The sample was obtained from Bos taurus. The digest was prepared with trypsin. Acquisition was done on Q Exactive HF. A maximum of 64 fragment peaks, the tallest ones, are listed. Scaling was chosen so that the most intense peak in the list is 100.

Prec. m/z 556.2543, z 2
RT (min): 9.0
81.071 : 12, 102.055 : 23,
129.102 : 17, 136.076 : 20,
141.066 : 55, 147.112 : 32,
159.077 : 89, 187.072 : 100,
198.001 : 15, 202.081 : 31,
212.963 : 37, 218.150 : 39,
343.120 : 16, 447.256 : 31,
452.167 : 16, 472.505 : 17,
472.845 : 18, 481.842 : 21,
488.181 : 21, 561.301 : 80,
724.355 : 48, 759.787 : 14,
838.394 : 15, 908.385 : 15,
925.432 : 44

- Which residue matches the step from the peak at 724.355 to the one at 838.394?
  The step is 114.039; asparagine (N) has residue mass 114.043 and matches it.

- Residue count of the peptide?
  Number of residues: 10.

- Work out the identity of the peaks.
  147.112 (y1), 218.150 (y2), 447.256 (y4), 561.301 (y5), 724.355 (y6), 838.394 (y7), 925.432 (y8), 187.072 (b2), 129.102 (y1-H2O), 159.077 (a2), 202.081 (SN internal), 102.055 (immonium E), 136.076 (immonium Y)

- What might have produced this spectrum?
  GESNYNTQAK
Confidence in the match: 99%
Could also be: none close